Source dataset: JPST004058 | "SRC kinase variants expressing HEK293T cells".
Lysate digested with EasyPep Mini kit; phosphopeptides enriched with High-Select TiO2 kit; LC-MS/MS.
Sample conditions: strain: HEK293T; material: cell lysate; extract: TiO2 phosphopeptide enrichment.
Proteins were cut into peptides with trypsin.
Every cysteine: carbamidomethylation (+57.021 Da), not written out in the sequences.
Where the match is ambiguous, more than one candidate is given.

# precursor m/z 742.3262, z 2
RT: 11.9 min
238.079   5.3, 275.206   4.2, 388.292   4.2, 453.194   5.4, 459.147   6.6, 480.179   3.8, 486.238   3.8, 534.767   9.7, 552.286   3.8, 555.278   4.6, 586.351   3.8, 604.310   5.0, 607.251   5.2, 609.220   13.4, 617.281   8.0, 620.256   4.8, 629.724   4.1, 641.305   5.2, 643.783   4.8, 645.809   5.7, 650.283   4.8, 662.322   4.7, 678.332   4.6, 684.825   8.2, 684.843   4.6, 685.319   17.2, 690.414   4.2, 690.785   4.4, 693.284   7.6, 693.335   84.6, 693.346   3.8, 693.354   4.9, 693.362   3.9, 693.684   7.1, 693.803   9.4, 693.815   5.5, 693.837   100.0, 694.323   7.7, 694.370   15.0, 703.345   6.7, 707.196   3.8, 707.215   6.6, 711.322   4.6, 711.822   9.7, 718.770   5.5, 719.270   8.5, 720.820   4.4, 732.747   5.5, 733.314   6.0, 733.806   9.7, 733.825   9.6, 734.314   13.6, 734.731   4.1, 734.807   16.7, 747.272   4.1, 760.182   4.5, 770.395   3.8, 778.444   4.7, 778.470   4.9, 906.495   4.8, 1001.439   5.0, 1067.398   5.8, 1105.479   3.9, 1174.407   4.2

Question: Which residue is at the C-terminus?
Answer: Lysine (K)

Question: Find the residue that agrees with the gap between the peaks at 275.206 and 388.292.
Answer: The gap amounts to 113.086; the matching residue is leucine or isoleucine (L/I) at residue mass 113.084.

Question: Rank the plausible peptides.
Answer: [Gln->pyro-Glu]-QGNS[Phospho]QESSNTIKK
Probability correct: 90%
Competing matches: [Gln->pyro-Glu]-QGNSQES[Phospho]SNTIKK (10%)
The site of the modification is ambiguous.

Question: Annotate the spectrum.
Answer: 275.206 [y2]; 388.292 [y3]; 690.414 [y6]; 906.495 [y8]; 707.196 [b6]; 586.351 [y5-17]; 552.286 [y10-98^2]; 480.179 [b5-98]; 609.220 [b6-98]; 693.335 [parent-98^2]; 733.314 [parent-18^2]; 733.806 [parent-17^2]; 734.314 [parent-17^2 isotope]

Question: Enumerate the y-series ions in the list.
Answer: y2, y3, y6 and y8.

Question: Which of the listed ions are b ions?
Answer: b6.

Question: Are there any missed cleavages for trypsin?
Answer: Number missed: 1, directly after K12.